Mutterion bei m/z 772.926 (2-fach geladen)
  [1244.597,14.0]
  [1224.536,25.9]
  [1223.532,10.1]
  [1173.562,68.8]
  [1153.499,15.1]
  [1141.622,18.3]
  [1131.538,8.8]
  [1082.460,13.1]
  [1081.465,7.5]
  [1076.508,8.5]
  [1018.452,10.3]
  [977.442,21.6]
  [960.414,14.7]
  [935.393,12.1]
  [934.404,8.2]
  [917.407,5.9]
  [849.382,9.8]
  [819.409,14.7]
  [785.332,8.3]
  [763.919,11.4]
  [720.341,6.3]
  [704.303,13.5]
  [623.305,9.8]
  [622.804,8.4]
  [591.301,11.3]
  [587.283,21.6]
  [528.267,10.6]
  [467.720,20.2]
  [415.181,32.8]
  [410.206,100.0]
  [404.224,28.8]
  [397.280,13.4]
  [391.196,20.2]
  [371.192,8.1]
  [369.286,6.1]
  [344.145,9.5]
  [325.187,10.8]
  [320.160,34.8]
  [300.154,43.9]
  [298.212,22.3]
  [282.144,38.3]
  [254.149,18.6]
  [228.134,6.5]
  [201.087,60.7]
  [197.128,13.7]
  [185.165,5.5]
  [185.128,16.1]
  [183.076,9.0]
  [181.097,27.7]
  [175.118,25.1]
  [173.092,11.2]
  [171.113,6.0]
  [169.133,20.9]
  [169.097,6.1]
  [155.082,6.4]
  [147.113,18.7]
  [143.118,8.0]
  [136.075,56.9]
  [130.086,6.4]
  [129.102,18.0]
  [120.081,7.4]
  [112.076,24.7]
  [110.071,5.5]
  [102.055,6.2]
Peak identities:
175.118 y1 +R
404.224 y3 +TQ
819.409 y7
410.206 y7++
467.720 y8++ +D
185.128 b2 +IA
298.212 b3 +L
397.280 b4 +V
1141.622 b11
917.407 y8-NH3
1018.452 y9-NH3
1131.538 y10-NH3
369.286 a4
763.919 prec-H2O++
Match: IALVITDGRSDTQR [secure, 99%]
PTMs: none
Share of listed intensity explained: 26%
Cleavages seen: 7 of 13
Protein: Collagen alpha-1(VI) chain (COL6A1, P12109)
Residues: 723-736
Species: Homo sapiens
Precursor neutral mass: 1543.837 Da

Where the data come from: Sample: Homo sapiens. Conditions of this sample: material: lung tissue, laser capture microdissected; clinical group: non-fibrotic control. Protease used: trypsin. Instrument: Q Exactive HF (fragmentation by HCD).